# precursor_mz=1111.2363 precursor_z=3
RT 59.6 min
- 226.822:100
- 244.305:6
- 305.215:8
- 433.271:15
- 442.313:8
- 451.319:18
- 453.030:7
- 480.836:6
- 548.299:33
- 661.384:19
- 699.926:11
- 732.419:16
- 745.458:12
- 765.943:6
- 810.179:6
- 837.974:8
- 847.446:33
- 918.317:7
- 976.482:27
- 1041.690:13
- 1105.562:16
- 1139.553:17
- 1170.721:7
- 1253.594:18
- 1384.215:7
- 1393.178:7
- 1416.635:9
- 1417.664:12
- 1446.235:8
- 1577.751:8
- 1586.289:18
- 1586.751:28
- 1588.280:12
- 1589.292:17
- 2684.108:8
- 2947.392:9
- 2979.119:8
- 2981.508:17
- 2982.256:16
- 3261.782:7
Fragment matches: 451.319: y1; 442.313: y2++; 1041.690: y4; 1170.721: y5; 699.926: y7++; 433.271: b1; 548.299: b2; 661.384: b3; 732.419: b4; 847.446: b5; 976.482: b6; 1139.553: b7; 1253.594: b8; 1105.562: precursor-NH3+++; 305.215: tag ion
Candidate: [TMTpro]-QDIADEYNYQNSGMVEEGTK[TMTpro]K[TMTpro], probability 99%
Monoisotopic mass: 3330.6860 Da
Share of listed intensity explained: 43%
Protein: Penicillin-binding protein activator LpoB (Bd0220, Q6MR79)
Species: Bdellovibrio bacteriovorus
Stretches of unproven order: Y9-M14, V15-E16, G18-T19

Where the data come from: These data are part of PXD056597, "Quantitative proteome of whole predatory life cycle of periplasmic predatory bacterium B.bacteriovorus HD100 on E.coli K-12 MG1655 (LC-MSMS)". Sample origin: Bdellovibrio bacteriovorus HD100. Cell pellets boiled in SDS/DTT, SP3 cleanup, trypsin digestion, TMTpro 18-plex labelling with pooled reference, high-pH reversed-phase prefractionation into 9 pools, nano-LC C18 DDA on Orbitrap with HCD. Sample conditions: strain: HD100 and K-12 MG1655; material: cell pellet; genotype: wild type; medium: Ca/HEPES buffer. Peptides were generated by digestion with trypsin. The mass spectrometer used for acquisition was Orbitrap Fusion Lumos.